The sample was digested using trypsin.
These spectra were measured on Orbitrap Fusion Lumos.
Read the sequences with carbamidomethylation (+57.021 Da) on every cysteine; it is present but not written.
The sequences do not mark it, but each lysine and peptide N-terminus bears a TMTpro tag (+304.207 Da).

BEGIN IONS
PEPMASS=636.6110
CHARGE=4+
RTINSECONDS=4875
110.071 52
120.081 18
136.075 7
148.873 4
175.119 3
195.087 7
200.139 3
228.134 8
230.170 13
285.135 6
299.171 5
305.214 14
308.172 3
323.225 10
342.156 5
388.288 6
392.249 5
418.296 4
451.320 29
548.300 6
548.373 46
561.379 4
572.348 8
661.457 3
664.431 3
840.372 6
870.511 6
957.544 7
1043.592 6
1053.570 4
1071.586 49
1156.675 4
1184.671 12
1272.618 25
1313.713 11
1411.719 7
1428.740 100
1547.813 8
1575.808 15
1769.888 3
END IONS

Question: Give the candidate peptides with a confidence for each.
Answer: RGAPPSSNIEDFHGLLPK
Assignment confidence: 99%

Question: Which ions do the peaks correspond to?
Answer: 110.071: immonium H, 120.081: immonium F, 195.087: int(HG), 200.139: int(NI-CO), 228.134: int(NI), 285.135: int(FH), 305.214: tag ion, 308.172: int(HGL), 342.156: int(FHG), 451.320: y1, 548.373: y2, 561.379: a3, 572.348: b3-NH3, 661.457: y3, 870.511: b6, 957.544: b7, 1043.592: a8, 1053.570: b8-H2O, 1071.586: b8, 1156.675: a9, 1184.671: b9, 1313.713: b10, 1411.719: b11-NH3, 1428.740: b11, 1547.813: a12, 1575.808: b12, 1769.888: b14